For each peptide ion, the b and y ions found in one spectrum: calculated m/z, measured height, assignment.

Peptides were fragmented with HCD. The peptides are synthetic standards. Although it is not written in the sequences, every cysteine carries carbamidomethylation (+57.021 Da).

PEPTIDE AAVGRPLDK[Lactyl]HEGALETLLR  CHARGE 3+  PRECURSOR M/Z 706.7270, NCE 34
143.081 : 0.10 <b2>
175.119 : 0.22 <y1>
242.150 : 0.04 <b3>
288.203 : 0.04 <y2>
299.171 : 0.02 <b4>
401.287 : 0.04 <y3>
455.272 : 0.13 <b5>
490.780 : 0.04 <b9^2>
502.335 : 0.19 <y4>
559.309 : 0.27 <b10^2>
569.814 : 0.18 <y10^2>
623.831 : 0.31 <b11^2>
631.377 : 0.17 <y5>
652.341 : 0.24 <b12^2>
665.409 : 0.06 <b7>
669.872 : 0.32 <y11^2>
687.860 : 0.16 <b13^2>
744.402 : 0.03 <b14^2>
744.461 : 0.23 <y6>
780.436 : 0.99 <b8>
808.923 : 0.07 <b15^2>
815.499 : 0.14 <y7>
832.454 : 0.08 <y14^2>
859.447 : 0.03 <b16^2>
872.520 : 1.00 <y8>
939.016 : 0.16 <y16^2>
980.552 : 0.64 <b9>
988.550 : 0.16 <y17^2>
1001.563 : 0.89 <y9>
1024.068 : 0.04 <y18^2>
1117.611 : 0.04 <b10>
1138.621 : 0.09 <y10>
1338.738 : 0.03 <y11>

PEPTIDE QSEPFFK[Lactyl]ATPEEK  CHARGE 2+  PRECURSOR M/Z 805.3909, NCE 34
147.113 : 0.13 <y1>
216.098 : 0.26 <b2>
276.155 : 0.26 <y2>
345.140 : 0.20 <b3>
405.198 : 0.07 <y3>
502.251 : 1.00 <y4>
603.295 : 0.31 <b10^2>
603.298 : 0.31 <y5>
633.324 : 0.13 <y10^2>
674.336 : 0.32 <y6>
874.452 : 0.29 <y7>
1021.520 : 0.34 <y8>
1168.589 : 0.15 <y9>
1265.641 : 0.45 <y10>
1394.684 : 0.04 <y11>
1481.716 : 0.03 <y12>

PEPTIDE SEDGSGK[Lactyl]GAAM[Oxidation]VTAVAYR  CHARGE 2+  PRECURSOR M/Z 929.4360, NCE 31
175.119 : 0.83 <y1>
217.082 : 0.28 <b2>
332.109 : 0.06 <b3>
338.182 : 0.33 <y2>
389.130 : 0.09 <b4>
409.219 : 1.00 <y3>
431.183 : 0.01 <b9^2>
476.162 : 0.13 <b5>
499.260 : 0.02 <y9^2>
508.288 : 0.41 <y4>
533.184 : 0.10 <b6>
540.219 : 0.07 <b11^2>
563.290 : 0.02 <y11^2>
579.325 : 0.43 <y5>
663.348 : 0.07 <y12^2>
680.373 : 0.65 <y6>
733.300 : 0.25 <b7>
779.441 : 0.41 <y7>
790.321 : 0.05 <b8>
861.358 : 0.04 <b9>
926.476 : 0.25 <y8>
932.396 : 0.06 <b10>
997.514 : 0.40 <y9>
1068.551 : 0.33 <y10>
1079.431 : 0.02 <b11>
1125.572 : 0.92 <y11>
1178.499 : 0.02 <b12>
1279.547 : 0.02 <b13>
1325.688 : 0.11 <y12>
1382.710 : 0.17 <y13>
1469.742 : 0.02 <y14>
1526.763 : 0.02 <y15>

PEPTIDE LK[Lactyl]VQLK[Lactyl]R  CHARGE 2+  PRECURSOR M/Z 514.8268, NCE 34
175.119 : 0.19 <y1>
314.207 : 0.32 <b2>
375.235 : 0.09 <y2>
413.276 : 0.05 <b3>
458.285 : 0.03 <y6^2>
488.319 : 0.15 <y3>
541.334 : 0.01 <b4>
616.378 : 0.36 <y4>
715.446 : 1.00 <y5>
915.562 : 0.20 <y6>

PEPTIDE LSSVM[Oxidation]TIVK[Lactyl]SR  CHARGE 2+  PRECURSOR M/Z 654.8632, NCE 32
175.119 : 0.79 <y1>
201.123 : 0.50 <b2>
262.151 : 0.37 <y2>
288.155 : 0.16 <b3>
387.224 : 0.14 <b4>
461.755 : 0.13 <y7^2>
462.267 : 0.39 <y3>
511.289 : 0.09 <y8^2>
524.291 : 0.02 <b9^2>
554.805 : 0.02 <y9^2>
561.336 : 1.00 <y4>
598.321 : 0.17 <y10^2>
635.307 : 0.01 <b6>
674.420 : 0.24 <y5>
775.467 : 0.86 <y6>
922.503 : 0.74 <y7>
1021.571 : 0.13 <y8>
1108.603 : 0.17 <y9>
1195.635 : 0.11 <y10>

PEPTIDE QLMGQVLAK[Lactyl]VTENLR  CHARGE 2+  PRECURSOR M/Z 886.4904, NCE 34
175.119 : 0.27 <y1>
242.150 : 0.35 <b2>
288.203 : 0.09 <y2>
373.190 : 0.13 <b3>
402.246 : 0.17 <y3>
430.212 : 0.15 <b4>
531.289 : 0.09 <y4>
558.270 : 0.05 <b5>
632.336 : 0.37 <y5>
731.405 : 0.36 <y6>
931.521 : 0.42 <y7>
1002.558 : 0.73 <y8>
1115.642 : 1.00 <y9>
1214.710 : 0.56 <y10>
1342.769 : 0.16 <y11>
1399.790 : 0.54 <y12>
1530.831 : 0.42 <y13>

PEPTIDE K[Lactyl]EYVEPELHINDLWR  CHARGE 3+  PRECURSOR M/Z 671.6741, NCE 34
175.119 : 1.00 <y1>
330.166 : 0.80 <b2>
361.198 : 0.07 <y2>
474.282 : 0.22 <y3>
477.251 : 0.13 <y7^2>
493.229 : 0.36 <b3>
592.298 : 0.12 <b4>
646.841 : 0.21 <y10^2>
703.352 : 0.47 <y5>
816.436 : 0.31 <y6>
953.495 : 0.34 <y7>
1066.579 : 0.06 <y8>
1195.622 : 0.05 <y9>
1292.675 : 0.21 <y10>

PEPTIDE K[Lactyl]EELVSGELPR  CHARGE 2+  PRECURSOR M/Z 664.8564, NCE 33
175.119 : 0.17 <y1>
272.172 : 0.23 <y2>
330.166 : 0.54 <b2>
385.256 : 0.16 <y3>
408.211 : 0.07 <b7^2>
459.209 : 0.63 <b3>
514.298 : 0.02 <y4>
571.320 : 0.22 <y5>
572.293 : 0.12 <b4>
658.352 : 1.00 <y6>
757.420 : 0.73 <y7>
815.415 : 0.33 <b7>
870.504 : 0.46 <y8>
999.547 : 0.93 <y9>
1128.589 : 0.39 <y10>

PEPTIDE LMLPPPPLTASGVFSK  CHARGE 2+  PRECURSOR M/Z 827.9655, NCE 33
147.113 : 0.12 <y1>
234.145 : 0.16 <y2>
245.132 : 0.52 <b2>
358.216 : 0.05 <b3>
381.213 : 0.11 <y3>
503.782 : 0.14 <y10^2>
537.303 : 0.05 <y5>
552.308 : 1.00 <y11^2>
600.835 : 0.68 <y12^2>
624.335 : 0.07 <y6>
649.361 : 0.93 <y13^2>
695.372 : 0.03 <y7>
796.420 : 0.10 <y8>
909.504 : 0.06 <y9>
1006.557 : 0.31 <y10>
1103.609 : 0.64 <y11>
1200.662 : 0.54 <y12>
1297.715 : 0.47 <y13>

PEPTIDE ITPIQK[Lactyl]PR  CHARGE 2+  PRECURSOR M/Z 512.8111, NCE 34
175.119 : 0.16 <y1>
215.139 : 0.14 <b2>
272.172 : 0.11 <y2>
300.677 : 0.02 <y4^2>
312.192 : 0.01 <b3>
357.219 : 0.03 <y5^2>
405.745 : 0.57 <y6^2>
456.269 : 0.06 <y7^2>
472.288 : 0.20 <y3>
600.346 : 0.91 <y4>
713.430 : 0.37 <y5>
810.483 : 1.00 <y6>
911.531 : 0.03 <y7>

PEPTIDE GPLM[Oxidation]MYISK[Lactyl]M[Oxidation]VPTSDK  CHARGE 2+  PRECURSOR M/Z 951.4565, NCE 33
147.113 : 0.05 <y1>
155.081 : 0.17 <b2>
262.140 : 0.12 <y2>
268.166 : 0.18 <b3>
349.172 : 0.12 <y3>
415.201 : 0.14 <b4>
546.241 : 0.07 <b5>
547.272 : 1.00 <y5>
646.341 : 0.16 <y6>
709.305 : 0.08 <b6>
793.376 : 0.11 <y7>
1080.524 : 0.22 <y9>
1193.608 : 0.14 <y10>
1356.672 : 0.10 <y11>
1487.712 : 0.10 <y12>

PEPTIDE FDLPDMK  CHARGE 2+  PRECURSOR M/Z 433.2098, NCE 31
147.113 : 0.25 <y1>
245.620 : 0.01 <y4^2>
263.103 : 0.77 <b2>
278.153 : 0.75 <y2>
302.162 : 0.03 <y5^2>
376.187 : 0.08 <b3>
393.180 : 0.12 <y3>
473.239 : 0.02 <b4>
490.233 : 1.00 <y4>
588.266 : 0.01 <b5>
603.317 : 0.63 <y5>
718.344 : 0.54 <y6>

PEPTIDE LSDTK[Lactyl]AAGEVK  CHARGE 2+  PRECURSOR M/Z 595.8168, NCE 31
147.113 : 0.42 <y1>
201.123 : 0.42 <b2>
246.181 : 0.39 <y2>
316.150 : 0.16 <b3>
375.224 : 0.07 <y3>
380.198 : 0.01 <b7^2>
387.721 : 0.12 <y7^2>
408.709 : 0.01 <b8^2>
417.198 : 0.18 <b4>
432.245 : 0.36 <y4>
438.245 : 0.15 <y8^2>
495.759 : 0.02 <y9^2>
503.282 : 0.45 <y5>
539.275 : 0.04 <y10^2>
574.320 : 1.00 <y6>
617.314 : 0.06 <b5>
688.351 : 0.04 <b6>
759.388 : 0.02 <b7>
774.436 : 0.47 <y7>
875.483 : 0.40 <y8>
945.452 : 0.02 <b9>
990.510 : 0.59 <y9>
1044.521 : 0.01 <b10>
1077.542 : 0.62 <y10>